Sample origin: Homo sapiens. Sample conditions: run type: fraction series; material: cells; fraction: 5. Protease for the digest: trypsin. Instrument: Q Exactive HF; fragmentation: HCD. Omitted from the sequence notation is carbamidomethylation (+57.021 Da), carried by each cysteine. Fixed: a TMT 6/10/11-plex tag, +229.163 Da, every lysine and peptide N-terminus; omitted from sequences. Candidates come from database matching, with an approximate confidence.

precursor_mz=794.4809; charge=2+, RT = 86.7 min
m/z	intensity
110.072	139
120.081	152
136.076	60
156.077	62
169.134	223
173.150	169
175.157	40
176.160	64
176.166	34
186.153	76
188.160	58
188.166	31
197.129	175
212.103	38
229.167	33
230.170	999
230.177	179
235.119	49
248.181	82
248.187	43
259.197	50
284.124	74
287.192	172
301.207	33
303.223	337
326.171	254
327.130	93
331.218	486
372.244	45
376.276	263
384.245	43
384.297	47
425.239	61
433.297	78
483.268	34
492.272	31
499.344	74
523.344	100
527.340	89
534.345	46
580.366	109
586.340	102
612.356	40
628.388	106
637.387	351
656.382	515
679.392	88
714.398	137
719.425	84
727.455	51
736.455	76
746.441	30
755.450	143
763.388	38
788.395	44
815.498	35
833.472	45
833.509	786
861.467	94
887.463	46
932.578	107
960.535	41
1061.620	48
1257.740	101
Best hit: TPVEVPVGGFK
P(correct): 0.99
Alternative assignments: none close
Mods: only the fixed ones | Formula: C69[13C]8H124N14[15N]2O19 | Calculated monoisotopic mass: 1586.9438 Da | Organism: Homo sapiens | Neutral mass: 1586.947 Da
Fragment matches: 376.276: y1, 523.344: y2, 580.366: y3, 637.387: y4, 736.455: y5, 833.509: y6, 932.578: y7, 1061.620: y8, 1257.740: y10, 331.218: b1, 527.340: b3, 656.382: b4, 755.450: b5, 719.425: y5-17, 303.223: a1, 499.344: a3, 628.388: a4, 727.455: a5, 169.134: internal-PV-28, 197.129: internal-PV, 326.171: internal-PVE, 425.239: internal-PVEV, 120.081: Imm-F, 230.170: whole tag